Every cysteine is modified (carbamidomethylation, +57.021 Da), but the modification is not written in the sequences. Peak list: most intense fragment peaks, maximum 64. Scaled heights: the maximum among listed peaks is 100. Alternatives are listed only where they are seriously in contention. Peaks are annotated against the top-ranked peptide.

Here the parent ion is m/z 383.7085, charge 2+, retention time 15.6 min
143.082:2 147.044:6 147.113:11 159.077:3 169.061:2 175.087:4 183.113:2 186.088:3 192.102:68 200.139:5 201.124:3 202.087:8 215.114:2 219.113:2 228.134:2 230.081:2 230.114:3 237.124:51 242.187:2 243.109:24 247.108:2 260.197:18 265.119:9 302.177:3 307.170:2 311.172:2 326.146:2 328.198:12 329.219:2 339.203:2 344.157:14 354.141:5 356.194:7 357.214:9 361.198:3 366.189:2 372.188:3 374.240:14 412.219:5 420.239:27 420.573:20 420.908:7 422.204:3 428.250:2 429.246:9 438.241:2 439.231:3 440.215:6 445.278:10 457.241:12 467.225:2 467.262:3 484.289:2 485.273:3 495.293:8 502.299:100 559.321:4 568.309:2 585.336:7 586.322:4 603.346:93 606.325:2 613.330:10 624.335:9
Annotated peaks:
* 147.113 = y1
* 260.197 = y2
* 374.240 = y3
* 445.278 = y4
* 502.299 = y5
* 603.346 = y6
* 302.177 = y6++
* 265.119 = b2
* 242.187 = y2-H2O
* 357.214 = y3-NH3
* 428.250 = y4-NH3
* 485.273 = y5-NH3
* 585.336 = y6-H2O
* 586.322 = y6-NH3
* 247.108 = b2-H2O
* 237.124 = a2
* 159.077 = internal TG
* 186.088 = internal AN
* 200.139 = internal NL-CO
* 228.134 = internal NL
* 230.114 = internal TGA
* 243.109 = internal GAN
* 344.157 = internal TGAN
* 356.194 = internal GANL
Top candidate: YTGANLK
Assignment confidence: 0.99
Modifications: none
Chemical formula: C34H55N9O11
Mass error: +0.4 ppm
Share of listed intensity explained: 60%
Backbone bonds with an ion: 6 of 6
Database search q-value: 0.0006
Source protein: Tyrosine-protein phosphatase non-receptor type 13 (PTPN13, Q12923)
Protein's organism: Homo sapiens
Measured neutral mass: 765.402 Da
Order taken from the database: none

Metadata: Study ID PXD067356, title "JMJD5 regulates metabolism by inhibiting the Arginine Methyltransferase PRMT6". The study covers Homo sapiens and Mus musculus. The sample: genotype: JMJD5 wild type. Digestion was done with trypsin. Spectra from Orbitrap Fusion Lumos, fragmentation method HCD.